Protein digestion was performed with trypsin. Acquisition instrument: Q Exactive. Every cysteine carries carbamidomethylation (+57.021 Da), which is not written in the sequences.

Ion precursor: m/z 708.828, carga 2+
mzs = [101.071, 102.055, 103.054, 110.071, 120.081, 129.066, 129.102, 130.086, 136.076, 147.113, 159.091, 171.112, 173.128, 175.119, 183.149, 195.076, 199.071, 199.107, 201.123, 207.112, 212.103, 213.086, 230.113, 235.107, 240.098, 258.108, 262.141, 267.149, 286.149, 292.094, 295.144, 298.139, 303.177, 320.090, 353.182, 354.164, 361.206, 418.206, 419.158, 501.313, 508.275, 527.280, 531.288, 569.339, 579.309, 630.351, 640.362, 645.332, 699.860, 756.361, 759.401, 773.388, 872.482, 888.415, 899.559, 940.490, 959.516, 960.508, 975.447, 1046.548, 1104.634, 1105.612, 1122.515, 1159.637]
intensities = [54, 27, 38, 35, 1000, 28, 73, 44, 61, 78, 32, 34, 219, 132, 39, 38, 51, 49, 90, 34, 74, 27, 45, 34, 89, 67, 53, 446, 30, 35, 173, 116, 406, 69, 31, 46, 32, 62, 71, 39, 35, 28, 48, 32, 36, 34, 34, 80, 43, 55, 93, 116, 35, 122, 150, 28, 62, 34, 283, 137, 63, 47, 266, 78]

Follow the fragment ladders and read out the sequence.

Neutral precursor mass: 1415.641 Da, from m/z 708.828 at charge 2+.

The y ladder begins at 19.018 (water plus a proton) and is read from the C-terminus:
y1 175.119: +156.101 = R
y2 303.177: +128.058 = Q
y3 418.206: +115.029 = D
y4 531.288: +113.082 = L/I
y5 645.332: +114.044 = N
y6 773.388: +128.056 = Q
y7 888.415: +115.027 = D
y8 975.447: +87.032 = S
y9 1122.515: +147.068 = F
Whole peptide (MH+) minus the last y ion: 294.13 = a gap consistent with F + F

So far the sequence reads <gap 294.13>FSDQNLDQR, with masses in place of the unread parts. Leu and Ile weigh the same, so both are written L.

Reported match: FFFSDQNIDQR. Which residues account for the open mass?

294.13 Da is FF, whose residues add up to 294.137.
Total: 1415.647 Da calculated, 1415.641 Da from the precursor.

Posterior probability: 0.99
Assignments: 120.081 F immonium, 267.149 a2, 303.177 y2, 975.447 y8, 1122.515 y9, 295.144 b2, 175.119 y1, 888.415 y7, 773.388 y6, 645.332 y5, 418.206 y3, 756.361 y6-NH3, 101.071 Q immonium, 531.288 y4, 235.107 internal FS, 207.112 internal FS-CO, 286.149 y2-NH3